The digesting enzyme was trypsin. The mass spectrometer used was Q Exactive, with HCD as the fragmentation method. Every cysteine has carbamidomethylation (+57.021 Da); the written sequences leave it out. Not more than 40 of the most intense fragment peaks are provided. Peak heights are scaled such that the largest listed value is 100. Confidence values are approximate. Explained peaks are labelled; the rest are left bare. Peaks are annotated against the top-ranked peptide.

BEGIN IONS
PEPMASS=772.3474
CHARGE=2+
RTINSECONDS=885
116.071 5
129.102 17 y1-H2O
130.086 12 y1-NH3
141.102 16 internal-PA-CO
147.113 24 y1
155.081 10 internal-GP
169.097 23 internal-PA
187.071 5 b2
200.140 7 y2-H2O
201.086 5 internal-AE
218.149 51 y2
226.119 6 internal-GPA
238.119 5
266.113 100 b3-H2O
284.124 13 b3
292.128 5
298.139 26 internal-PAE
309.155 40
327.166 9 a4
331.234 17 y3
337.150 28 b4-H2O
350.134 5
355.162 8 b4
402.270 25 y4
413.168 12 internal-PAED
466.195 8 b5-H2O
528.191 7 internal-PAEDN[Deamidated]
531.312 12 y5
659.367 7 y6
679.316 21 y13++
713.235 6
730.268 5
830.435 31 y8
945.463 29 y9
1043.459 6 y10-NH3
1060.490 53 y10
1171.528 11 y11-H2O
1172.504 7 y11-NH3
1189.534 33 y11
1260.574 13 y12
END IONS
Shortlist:
1) EGPAEDN[Deamidated]GNQEAIAK (secure)
Molecular formula: C62H98N18O28
Monoisotopic mass: 1542.6798 Da
Intensity explained: 90%
Backbone bonds with an ion: 12 of 14
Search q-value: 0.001
Order taken from the database: E1-G2, G8-N9